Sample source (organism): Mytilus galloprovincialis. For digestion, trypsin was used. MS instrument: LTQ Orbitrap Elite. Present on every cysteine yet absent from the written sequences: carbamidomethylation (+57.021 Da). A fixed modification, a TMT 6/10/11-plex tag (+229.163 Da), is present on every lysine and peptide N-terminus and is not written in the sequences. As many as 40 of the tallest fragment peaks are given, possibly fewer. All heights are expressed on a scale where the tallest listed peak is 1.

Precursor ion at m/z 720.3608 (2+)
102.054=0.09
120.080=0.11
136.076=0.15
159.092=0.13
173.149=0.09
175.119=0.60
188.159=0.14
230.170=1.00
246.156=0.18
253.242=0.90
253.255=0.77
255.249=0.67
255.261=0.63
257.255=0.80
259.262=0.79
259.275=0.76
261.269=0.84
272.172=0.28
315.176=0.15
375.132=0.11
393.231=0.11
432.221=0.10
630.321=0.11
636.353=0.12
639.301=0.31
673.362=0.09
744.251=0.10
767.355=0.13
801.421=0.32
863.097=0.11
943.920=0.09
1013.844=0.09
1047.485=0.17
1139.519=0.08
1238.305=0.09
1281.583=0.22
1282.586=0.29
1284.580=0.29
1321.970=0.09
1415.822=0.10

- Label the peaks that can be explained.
  175.119 [y1], 246.156 [y2], 432.221 [y4], 673.362 [y6], 801.421 [y7], 1047.485 [y9], 393.231 [b1], 639.301 [b3], 767.355 [b4], 102.054 [immonium E], 136.076 [immonium Y], 230.170 [intact tag]

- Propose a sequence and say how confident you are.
  YMN[Deamidated]QLQGEAR (confidence 0.98)

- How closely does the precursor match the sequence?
  That is an error of -0.5 ppm, since the calculated m/z is 720.3612.

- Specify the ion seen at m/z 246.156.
  The m/z 246.156 peak is y2, meaning the last 2 residues (AR), charge 1+.

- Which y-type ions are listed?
  y1, y2, y4, y6, y7 and y9.

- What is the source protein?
  MICOS complex subunit MIC60 (MGAL_10B032260, A0A8B6F587), residues 670 to 679.